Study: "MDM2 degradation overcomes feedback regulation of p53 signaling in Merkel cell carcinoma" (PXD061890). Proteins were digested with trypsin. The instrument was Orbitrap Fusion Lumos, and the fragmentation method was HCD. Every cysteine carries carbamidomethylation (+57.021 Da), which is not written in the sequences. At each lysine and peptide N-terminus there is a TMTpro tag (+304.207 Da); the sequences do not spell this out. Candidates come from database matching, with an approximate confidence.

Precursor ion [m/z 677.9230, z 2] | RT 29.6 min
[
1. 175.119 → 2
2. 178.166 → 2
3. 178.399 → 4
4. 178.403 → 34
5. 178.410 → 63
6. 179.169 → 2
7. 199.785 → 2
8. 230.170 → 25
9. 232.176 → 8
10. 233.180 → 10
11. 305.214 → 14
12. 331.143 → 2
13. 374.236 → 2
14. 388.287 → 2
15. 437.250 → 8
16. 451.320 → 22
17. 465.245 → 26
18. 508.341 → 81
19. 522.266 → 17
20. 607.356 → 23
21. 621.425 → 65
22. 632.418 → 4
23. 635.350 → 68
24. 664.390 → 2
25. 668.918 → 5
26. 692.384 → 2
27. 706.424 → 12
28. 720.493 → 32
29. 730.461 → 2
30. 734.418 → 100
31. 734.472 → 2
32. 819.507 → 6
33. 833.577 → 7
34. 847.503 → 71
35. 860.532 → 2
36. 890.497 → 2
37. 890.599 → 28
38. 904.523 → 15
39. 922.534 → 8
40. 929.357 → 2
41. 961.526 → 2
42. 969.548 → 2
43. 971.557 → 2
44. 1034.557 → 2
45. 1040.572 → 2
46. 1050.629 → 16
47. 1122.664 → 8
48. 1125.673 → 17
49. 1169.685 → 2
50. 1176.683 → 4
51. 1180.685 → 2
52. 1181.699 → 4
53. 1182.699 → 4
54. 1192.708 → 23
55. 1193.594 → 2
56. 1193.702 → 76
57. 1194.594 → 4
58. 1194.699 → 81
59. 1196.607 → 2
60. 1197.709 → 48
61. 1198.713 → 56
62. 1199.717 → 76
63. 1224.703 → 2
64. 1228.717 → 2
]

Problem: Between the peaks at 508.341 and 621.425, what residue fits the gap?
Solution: A gap of 113.084 fits leucine or isoleucine (L/I), residue mass 113.084.

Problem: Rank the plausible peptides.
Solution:
#1 CGLVIGK 99%

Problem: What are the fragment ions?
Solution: whole tag = 305.214, a_1 = 437.250, y_1 = 451.320, b_1 = 465.245, y_2 = 508.341, b_2 = 522.266, a_3 = 607.356, y_3 = 621.425, b_3 = 635.350, parent-H2O++ = 668.918, a_4 = 706.424, y_4 = 720.493, b_4 = 734.418, a_5 = 819.507, y_5 = 833.577, b_5 = 847.503, y_6 = 890.599, b_6 = 904.523

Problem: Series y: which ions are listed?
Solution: y1, y2, y3, y4, y5 and y6.

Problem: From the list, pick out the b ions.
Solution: b1, b2, b3, b4, b5 and b6.

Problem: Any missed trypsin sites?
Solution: The peptide contains none.

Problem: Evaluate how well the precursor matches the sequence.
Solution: The calculated value is m/z 677.9222, and the resulting error is +1.1 ppm.